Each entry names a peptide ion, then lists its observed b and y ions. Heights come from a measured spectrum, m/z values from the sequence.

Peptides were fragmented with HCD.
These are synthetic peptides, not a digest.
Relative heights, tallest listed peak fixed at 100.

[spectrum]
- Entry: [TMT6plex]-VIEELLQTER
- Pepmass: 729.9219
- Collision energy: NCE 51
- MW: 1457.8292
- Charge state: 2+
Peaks
• 175.119 | 85 y1+
• 304.162 | 13 y2+
• 329.239 | 100 b1+
• 405.209 | 8 y3+
• 442.323 | 47 b2+
• 533.268 | 4 y4+
• 571.365 | 84 b3+
• 646.352 | 3 y5+
• 700.408 | 83 b4+
• 759.436 | 4 y6+
• 813.492 | 12 b5+
• 888.479 | 2 y7+
• 1130.605 | 1 y9+

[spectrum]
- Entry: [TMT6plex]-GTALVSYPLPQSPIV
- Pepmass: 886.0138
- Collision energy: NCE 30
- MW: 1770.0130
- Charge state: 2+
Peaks
• 231.170 | 9 y2+
• 328.223 | 66 y3+
• 388.239 | 3 b2+
• 415.255 | 39 y4+
• 459.276 | 8 b3+
• 543.314 | 1 y5+
• 572.361 | 24 b4+
• 640.366 | 74 y6+
• 671.429 | 46 b5+
• 753.451 | 2 y7+
• 758.461 | 43 b6+
• 850.503 | 12 y8+
• 921.524 | 73 b7+
• 1013.567 | 3 y9+
• 1018.577 | 10 b8+
• 1131.661 | 100 b9+
• 1356.772 | 9 b11+
• 1443.804 | 13 b12+

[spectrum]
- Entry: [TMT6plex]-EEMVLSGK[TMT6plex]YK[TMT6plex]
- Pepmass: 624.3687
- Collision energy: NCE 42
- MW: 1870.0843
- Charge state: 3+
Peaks
• 359.213 | 63 b1+
• 376.276 | 68 y1+
• 448.802 | 5 y3++
• 477.313 | 14 y4++
• 488.255 | 96 b2+
• 520.829 | 26 y5++
• 539.339 | 48 y2+
• 577.371 | 25 y6++
• 619.296 | 100 b3+
• 626.905 | 16 y7++
• 666.883 | 15 b8++
• 692.425 | 15 y8++
• 718.364 | 71 b4+
• 748.415 | 5 b9++
• 756.947 | 14 y9++
• 831.448 | 32 b5+
• 896.597 | 3 y3+
• 918.480 | 11 b6+
• 953.618 | 12 y4+
• 975.502 | 7 b7+
• 1040.651 | 24 y5+
• 1153.734 | 14 y6+
• 1252.803 | 3 y7+

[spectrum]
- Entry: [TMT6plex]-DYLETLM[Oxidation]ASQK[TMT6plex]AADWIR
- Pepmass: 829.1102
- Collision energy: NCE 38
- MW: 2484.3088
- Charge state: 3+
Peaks
• 175.119 | 49 y1+
• 288.203 | 6 y2+
• 345.197 | 39 b1+
• 474.282 | 100 y3+
• 508.260 | 24 b2+
• 544.824 | 4 y7++
• 589.309 | 4 y4+
• 608.854 | 8 y8++
• 621.345 | 24 b3+
• 652.370 | 8 y9++
• 660.346 | 6 y5+
• 687.888 | 10 y10++
• 731.383 | 10 y6+
• 750.387 | 29 b4+
• 851.435 | 24 b5+
• 868.472 | 4 y13++
• 964.519 | 12 b6+
• 1006.524 | 8 b14++
• 1088.641 | 4 y7+
• 1099.564 | 2 b15++
• 1303.732 | 4 y9+
• 1374.769 | 2 y10+

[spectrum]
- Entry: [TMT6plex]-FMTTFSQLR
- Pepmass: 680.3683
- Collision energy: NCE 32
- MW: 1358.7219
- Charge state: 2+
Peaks
• 175.119 | 100 y1+
• 288.203 | 10 y2+
• 377.239 | 75 b1+
• 416.262 | 6 y3+
• 503.294 | 9 y4+
• 508.279 | 39 b2+
• 609.327 | 24 b3+
• 650.362 | 17 y5+
• 710.374 | 52 b4+
• 751.410 | 23 y6+
• 852.457 | 73 y7+
• 857.443 | 48 b5+
• 944.475 | 36 b6+
• 983.498 | 89 y8+
• 1072.533 | 61 b7+
• 1185.618 | 41 b8+

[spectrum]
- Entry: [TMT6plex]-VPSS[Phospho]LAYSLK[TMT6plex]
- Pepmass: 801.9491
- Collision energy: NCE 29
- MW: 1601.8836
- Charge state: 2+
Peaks
• 329.239 | 100 b1+
• 376.276 | 19 y1+
• 426.291 | 1 b2+
• 489.360 | 6 y2+
• 513.323 | 3 b3+
• 576.392 | 13 y3+
• 637.833 | 7 y9++
• 739.455 | 14 y4+
• 810.492 | 11 y5+
• 864.443 | 4 b6+
• 923.576 | 12 y6+
• 1027.506 | 1 b7+
• 1090.575 | 2 y7+
• 1274.660 | 18 y9+

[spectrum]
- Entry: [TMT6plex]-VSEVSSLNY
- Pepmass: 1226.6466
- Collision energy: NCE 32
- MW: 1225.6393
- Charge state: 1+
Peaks
• 296.124 | 3 y2+
• 329.239 | 43 b1+
• 416.271 | 20 b2+
• 545.313 | 100 b3+
• 644.382 | 54 b4+
• 731.414 | 41 b5+
• 818.446 | 43 b6+
• 931.530 | 15 b7+
• 1045.573 | 10 b8+

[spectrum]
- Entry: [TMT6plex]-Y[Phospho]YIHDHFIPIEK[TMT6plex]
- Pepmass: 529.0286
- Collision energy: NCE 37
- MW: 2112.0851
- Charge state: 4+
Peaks
• 309.705 | 2 y3++
• 358.231 | 24 y4++
• 376.276 | 44 y1+
• 380.169 | 1 b6+++
• 443.707 | 4 b4++
• 473.200 | 2 b1+
• 488.307 | 3 y6++
• 501.220 | 20 b5++
• 505.318 | 100 y2+
• 569.750 | 93 b6++
• 618.402 | 28 y3+
• 636.263 | 4 b2+
• 643.284 | 59 b7++
• 699.826 | 21 b8++
• 715.455 | 32 y4+
• 749.347 | 8 b3+
• 886.406 | 6 b4+
• 1001.433 | 16 b5+

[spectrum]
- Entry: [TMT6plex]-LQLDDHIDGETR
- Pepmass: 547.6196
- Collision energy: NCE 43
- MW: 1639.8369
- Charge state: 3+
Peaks
• 175.119 | 47 y1+
• 276.167 | 84 y2+
• 343.254 | 49 b1+
• 405.209 | 2 y3+
• 414.204 | 7 y7++
• 462.231 | 85 y4+
• 471.313 | 65 b2+
• 471.717 | 2 y8++
• 476.258 | 13 b6++
• 577.258 | 67 y5+
• 584.397 | 15 b3+
• 590.314 | 3 b8++
• 690.342 | 42 y6+
• 699.424 | 44 b4+
• 814.451 | 100 b5+
• 827.401 | 6 y7+
• 942.428 | 2 y8+
• 951.510 | 2 b6+
• 1057.454 | 2 y9+

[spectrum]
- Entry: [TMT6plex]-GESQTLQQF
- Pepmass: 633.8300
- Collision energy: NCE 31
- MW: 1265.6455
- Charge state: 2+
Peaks
• 166.086 | 15 y1+
• 294.145 | 10 y2+
• 416.234 | 6 b2+
• 422.203 | 4 y3+
• 503.266 | 8 b3+
• 631.325 | 38 b4+
• 732.373 | 100 b5+
• 845.457 | 75 b6+
• 973.515 | 62 b7+

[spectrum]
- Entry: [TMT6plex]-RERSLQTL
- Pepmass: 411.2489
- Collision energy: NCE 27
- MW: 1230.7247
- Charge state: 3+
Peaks
• 132.102 | 71 y1+
• 193.639 | 5 b1++
• 233.150 | 60 y2+
• 258.161 | 7 b2++
• 336.211 | 11 b3++
• 359.216 | 14 y6++
• 361.208 | 3 y3+
• 379.727 | 10 b4++
• 386.271 | 2 b1+
• 436.269 | 51 b5++
• 500.298 | 100 b6++
• 515.314 | 8 b2+
• 550.822 | 35 b7++
• 561.324 | 3 y5+

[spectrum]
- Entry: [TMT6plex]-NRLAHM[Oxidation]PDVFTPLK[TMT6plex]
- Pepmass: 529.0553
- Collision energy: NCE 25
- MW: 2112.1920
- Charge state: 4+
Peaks
• 293.710 | 98 y3++
• 344.234 | 15 y4++
• 376.276 | 39 y1+
• 394.208 | 19 b8+++
• 411.251 | 2 b5++
• 427.231 | 16 b9+++
• 476.254 | 8 b10+++
• 484.768 | 4 b6++
• 489.360 | 27 y2+
• 500.941 | 2 y11+++
• 509.936 | 23 b11+++
• 542.287 | 2 b12+++
• 586.413 | 100 y3+
• 590.808 | 24 b8++
• 640.343 | 60 b9++
• 687.460 | 8 y4+
• 713.877 | 68 b10++
• 715.389 | 8 y10++
• 750.908 | 3 y11++
• 764.401 | 37 b11++
• 834.529 | 1 y5+

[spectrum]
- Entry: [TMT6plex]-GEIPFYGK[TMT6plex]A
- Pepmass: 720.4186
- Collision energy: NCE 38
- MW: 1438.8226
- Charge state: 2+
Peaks
• 287.192 | 8 b1+
• 416.234 | 100 b2+
• 447.313 | 6 y2+
• 456.263 | 3 y6++
• 504.334 | 19 y3+
• 529.318 | 50 b3+
• 626.371 | 5 b4+
• 667.398 | 15 y4+
• 675.895 | 7 b8++
• 773.440 | 9 b5+
• 814.466 | 8 y5+
• 911.519 | 65 y6+
• 936.503 | 6 b6+
• 1024.603 | 4 y7+